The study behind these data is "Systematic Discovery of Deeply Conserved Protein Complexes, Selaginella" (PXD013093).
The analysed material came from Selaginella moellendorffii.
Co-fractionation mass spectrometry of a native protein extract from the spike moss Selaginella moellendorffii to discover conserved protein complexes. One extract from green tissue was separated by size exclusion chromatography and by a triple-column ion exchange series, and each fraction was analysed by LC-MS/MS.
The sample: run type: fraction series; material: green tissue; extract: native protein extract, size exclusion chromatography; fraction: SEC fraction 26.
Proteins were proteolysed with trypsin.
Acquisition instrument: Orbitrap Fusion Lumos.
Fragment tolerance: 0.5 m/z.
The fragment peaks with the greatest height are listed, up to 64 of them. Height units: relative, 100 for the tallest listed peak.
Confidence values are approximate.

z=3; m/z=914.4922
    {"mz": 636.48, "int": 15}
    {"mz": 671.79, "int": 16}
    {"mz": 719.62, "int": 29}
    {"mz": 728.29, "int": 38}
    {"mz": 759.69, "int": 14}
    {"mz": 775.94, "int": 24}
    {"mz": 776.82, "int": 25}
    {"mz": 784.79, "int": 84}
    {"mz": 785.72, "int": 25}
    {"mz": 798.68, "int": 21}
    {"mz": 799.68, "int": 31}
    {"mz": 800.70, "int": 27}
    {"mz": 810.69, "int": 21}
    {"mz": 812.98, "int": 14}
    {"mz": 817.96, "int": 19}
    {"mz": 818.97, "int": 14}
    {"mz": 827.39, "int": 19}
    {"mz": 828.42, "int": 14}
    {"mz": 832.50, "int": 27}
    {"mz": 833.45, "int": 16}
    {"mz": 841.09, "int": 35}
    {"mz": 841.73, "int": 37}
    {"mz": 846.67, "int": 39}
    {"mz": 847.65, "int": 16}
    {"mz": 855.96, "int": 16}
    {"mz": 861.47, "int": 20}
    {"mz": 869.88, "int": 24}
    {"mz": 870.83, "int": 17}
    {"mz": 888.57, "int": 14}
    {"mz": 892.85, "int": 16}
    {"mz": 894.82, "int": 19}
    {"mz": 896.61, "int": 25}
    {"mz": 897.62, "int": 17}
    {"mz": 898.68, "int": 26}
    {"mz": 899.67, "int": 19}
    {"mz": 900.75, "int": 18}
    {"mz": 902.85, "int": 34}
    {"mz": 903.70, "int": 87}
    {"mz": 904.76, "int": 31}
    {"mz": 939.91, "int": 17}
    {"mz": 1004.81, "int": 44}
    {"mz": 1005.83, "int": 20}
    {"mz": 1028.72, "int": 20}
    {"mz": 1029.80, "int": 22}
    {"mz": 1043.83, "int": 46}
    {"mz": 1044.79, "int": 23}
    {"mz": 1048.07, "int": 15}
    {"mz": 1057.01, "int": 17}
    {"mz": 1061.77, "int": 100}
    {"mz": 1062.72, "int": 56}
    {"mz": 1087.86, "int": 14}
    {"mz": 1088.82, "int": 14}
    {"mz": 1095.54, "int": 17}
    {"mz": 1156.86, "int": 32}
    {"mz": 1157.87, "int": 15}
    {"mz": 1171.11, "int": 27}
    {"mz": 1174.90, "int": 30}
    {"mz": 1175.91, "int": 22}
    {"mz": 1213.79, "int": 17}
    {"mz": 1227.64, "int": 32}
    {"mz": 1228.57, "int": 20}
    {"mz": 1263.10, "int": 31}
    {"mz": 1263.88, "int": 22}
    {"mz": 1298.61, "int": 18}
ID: ILSDNSSGNKPDLILIGTGSEVEIAAK
Reliability: confident, 99%
Modifications: none
Formula: C118H201N31O43
Precursor error: +1.9 ppm
Bond coverage: 12 of 26
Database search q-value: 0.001
Termini: one end was not made by the enzyme
Identified fragments: 671.79 b13 2+, 728.29 b14 2+, 759.69 y7, 784.79 b15 2+, 841.09 b16 2+, 846.67 y8, 847.65 y8 M+1, 869.88 b17 2+, 888.57 b9, 903.70 y9, 904.76 y9 M+1, 1004.81 y10, 1005.83 y10 M+1, 1057.01 y21 2+ or b21 2+, 1061.77 y11, 1062.72 y11 M+1, 1174.90 y12, 1175.91 y12 M+1, 1227.64 b24 2+, 1263.10 b25 2+, 1298.61 b26 2+